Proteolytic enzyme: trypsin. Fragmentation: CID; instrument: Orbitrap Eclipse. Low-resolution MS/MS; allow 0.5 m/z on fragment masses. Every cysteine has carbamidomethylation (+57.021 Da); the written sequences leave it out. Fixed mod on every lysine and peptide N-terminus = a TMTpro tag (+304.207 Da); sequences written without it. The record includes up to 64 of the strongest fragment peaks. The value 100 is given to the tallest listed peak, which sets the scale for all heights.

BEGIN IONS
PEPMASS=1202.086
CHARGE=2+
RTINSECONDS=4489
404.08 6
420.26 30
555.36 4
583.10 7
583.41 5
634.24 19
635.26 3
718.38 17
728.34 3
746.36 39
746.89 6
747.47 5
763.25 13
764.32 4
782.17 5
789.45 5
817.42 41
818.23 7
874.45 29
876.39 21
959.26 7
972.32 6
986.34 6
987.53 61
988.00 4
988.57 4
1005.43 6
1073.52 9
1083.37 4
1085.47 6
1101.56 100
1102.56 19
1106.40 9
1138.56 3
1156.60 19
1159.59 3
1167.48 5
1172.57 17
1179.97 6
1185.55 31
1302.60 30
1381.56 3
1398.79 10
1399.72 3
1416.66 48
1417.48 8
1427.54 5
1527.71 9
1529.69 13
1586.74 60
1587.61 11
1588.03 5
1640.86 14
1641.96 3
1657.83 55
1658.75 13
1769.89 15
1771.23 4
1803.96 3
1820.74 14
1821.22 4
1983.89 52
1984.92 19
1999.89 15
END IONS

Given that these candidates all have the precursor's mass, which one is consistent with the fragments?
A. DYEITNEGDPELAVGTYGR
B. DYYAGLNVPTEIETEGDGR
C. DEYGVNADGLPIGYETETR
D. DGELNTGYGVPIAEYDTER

Answer B: DYYAGLNVPTEIETEGDGR. The b and y ions that match come to 5 for A, 25 for B, 4 for C and 2 for D.

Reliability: very strong, 98%
Peak annotations:
* 404.08 = y4
* 634.24 = y6
* 763.25 = y7
* 876.39 = y8
* 1005.43 = y9
* 1106.40 = y10
* 1302.60 = y12
* 1416.66 = y13
* 1529.69 = y14
* 1586.74 = y15
* 1657.83 = y16
* 1820.74 = y17
* 1983.89 = y18
* 420.26 = b1
* 583.41 = b2
* 746.36 = b3
* 817.42 = b4
* 874.45 = b5
* 987.53 = b6
* 1101.56 = b7
* 1398.79 = b10
* 1527.71 = b11
* 1640.86 = b12
* 1769.89 = b13
* 1999.89 = b15
* 1185.55 = y11-H2O
* 1803.96 = y17-NH3
* 728.34 = b3-H2O
* 1381.56 = b10-NH3
* 555.36 = a2
* 718.38 = a3
* 789.45 = a4
* 1073.52 = a7
* 1172.57 = a8
* 635.26 = y6 M+1
* 764.32 = y7 M+1
* 818.23 = b4 M+1
* 1102.56 = b7 M+1
* 1417.48 = y13 M+1
* 1587.61 = y15 M+1
* 1641.96 = b12 M+1
* 1658.75 = y16 M+1
* 1984.92 = y18 M+1